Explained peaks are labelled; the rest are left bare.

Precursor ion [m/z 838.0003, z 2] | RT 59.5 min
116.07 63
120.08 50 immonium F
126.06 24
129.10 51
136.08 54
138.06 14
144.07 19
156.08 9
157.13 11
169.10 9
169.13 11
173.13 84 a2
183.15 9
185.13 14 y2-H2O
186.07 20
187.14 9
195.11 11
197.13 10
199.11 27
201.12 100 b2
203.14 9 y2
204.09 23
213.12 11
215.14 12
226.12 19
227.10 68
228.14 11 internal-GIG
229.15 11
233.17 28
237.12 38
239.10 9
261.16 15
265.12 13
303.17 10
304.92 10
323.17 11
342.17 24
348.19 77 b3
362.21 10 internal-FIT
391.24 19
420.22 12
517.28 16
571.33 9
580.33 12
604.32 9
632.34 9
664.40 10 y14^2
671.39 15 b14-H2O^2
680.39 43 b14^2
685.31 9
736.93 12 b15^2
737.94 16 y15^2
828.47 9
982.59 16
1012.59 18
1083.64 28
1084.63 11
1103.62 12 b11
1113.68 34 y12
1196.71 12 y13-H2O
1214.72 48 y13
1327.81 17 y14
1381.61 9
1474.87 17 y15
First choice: TVFITGASRGIGKAIAL
Confidence: strong
Error: +1.9 ppm
Bond coverage: 7 of 16
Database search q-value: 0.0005

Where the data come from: Species of origin: Hermetia illucens. Recorded for this sample: material: whole larvae; time: fifth-instar larvae, 24 h after challenge; treatment: untreated control; extract: 8 M urea lysate, ultrafiltration filtrate (peptides). No protease step here; the peptides were measured undigested. Run on Q Exactive HF-X, fragmented with HCD.